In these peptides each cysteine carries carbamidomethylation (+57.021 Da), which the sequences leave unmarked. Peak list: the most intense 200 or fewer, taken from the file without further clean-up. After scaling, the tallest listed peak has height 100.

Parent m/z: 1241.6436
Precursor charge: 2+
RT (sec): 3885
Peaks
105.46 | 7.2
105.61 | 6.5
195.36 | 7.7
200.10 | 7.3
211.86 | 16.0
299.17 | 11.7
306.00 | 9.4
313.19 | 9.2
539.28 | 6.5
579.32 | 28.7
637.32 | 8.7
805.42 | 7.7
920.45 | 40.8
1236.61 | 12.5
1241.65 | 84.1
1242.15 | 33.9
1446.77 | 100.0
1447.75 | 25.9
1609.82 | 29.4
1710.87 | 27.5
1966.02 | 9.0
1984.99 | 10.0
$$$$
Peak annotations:
- 579.32: y5
- 920.45: y8 +PED
- 1236.61: y11 +TSK
- 1446.77: y13 +PL
- 1609.82: y14 +Y
- 805.42: y14²⁺
- 1710.87: y15 +T
- 313.19: b4
- 1241.65: parent²⁺
- 200.10: internal GAA
- 299.17: internal GAAV
- 1242.15: parent²⁺ iso1
Sequence: IGAAVSSSVTYPLTSKPEDVYAAR (highly likely)
Modifications: none | Formula: C110H176N28O37 | Calculated monoisotopic mass: 2481.2751 Da | Precursor error: -1.0 ppm | Explained intensity: 79% | Stretches of unproven order: I1-A4, V5-V9, P12-L13, T14-K16, P17-D19, V20-R24

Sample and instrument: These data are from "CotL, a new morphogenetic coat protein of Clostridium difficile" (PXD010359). Organism: Clostridioides difficile 630. Sample details: strain: 630; material: spores; extract: total spore proteins, urea 8 M. The peptides come from proteins digested with trypsin. Instrument = Q Exactive HF; fragmentation = HCD.